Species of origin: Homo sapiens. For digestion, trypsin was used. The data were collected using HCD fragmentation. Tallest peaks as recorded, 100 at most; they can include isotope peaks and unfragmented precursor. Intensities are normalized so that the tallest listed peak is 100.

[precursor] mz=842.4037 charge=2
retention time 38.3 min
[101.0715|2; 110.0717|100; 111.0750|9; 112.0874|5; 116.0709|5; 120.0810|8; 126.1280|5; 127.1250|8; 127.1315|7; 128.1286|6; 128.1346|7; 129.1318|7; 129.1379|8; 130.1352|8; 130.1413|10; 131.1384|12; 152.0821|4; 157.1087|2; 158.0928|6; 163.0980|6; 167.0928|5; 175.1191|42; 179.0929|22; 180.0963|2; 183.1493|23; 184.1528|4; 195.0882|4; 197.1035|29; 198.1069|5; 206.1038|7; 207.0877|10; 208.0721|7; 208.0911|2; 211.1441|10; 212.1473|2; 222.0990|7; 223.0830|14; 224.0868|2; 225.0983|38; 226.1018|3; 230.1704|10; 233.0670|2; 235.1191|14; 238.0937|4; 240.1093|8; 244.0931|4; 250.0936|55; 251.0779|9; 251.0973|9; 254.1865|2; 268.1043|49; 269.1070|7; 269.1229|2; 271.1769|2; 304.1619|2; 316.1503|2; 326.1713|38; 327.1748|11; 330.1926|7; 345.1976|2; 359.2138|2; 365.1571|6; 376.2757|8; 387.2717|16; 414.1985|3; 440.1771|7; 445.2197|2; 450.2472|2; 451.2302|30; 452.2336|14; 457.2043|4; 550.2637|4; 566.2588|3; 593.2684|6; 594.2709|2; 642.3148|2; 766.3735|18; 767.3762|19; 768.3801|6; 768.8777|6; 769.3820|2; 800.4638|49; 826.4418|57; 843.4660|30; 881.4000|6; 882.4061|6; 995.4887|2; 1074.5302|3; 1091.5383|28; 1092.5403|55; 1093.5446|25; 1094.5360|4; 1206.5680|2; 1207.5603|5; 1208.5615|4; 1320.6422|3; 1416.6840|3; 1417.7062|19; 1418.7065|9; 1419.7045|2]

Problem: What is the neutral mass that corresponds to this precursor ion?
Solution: 1682.793 Da, calculated as (m/z − 1.00728) × 2.

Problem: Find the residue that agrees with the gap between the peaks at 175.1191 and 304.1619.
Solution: The interval measures 129.0428 and matches glutamate (E), residue mass 129.0426.

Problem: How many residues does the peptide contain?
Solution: 14 amino acid residues.

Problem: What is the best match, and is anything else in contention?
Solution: [Carbamyl]-SHPLDPIDTVDFER
Confidence: 99%

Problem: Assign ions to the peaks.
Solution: 110.0717 -> imm. H, 111.0750 -> imm. H 13C, 112.0874 -> imm. R-NH3, 120.0810 -> imm. F, 157.1087 -> y1-H2O+, 158.0928 -> y1-NH3+, 175.1191 -> y1+, 240.1093 -> a2+, 250.0936 -> b2-H2O+, 251.0973 -> b2-H2O+ 13C, 268.1043 -> b2+, 269.1070 -> b2+ 13C, 304.1619 -> y2+, 316.1503 -> internal-DTV, 326.1713 -> internal-PLD, 327.1748 -> internal-PLD 13C, 365.1571 -> b3+, 451.2302 -> y3+, 452.2336 -> y3+ 13C, 566.2588 -> y4+, 593.2684 -> b5+, 594.2709 -> b5+ 13C, 766.3735 -> y6+, 881.4000 -> y7+, 882.4061 -> y7+ 13C, 1091.5383 -> y9+, 1206.5680 -> y10+

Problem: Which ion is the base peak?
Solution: The peak at m/z 110.0717 is the ion imm. H, which here means the immonium ion of histidine.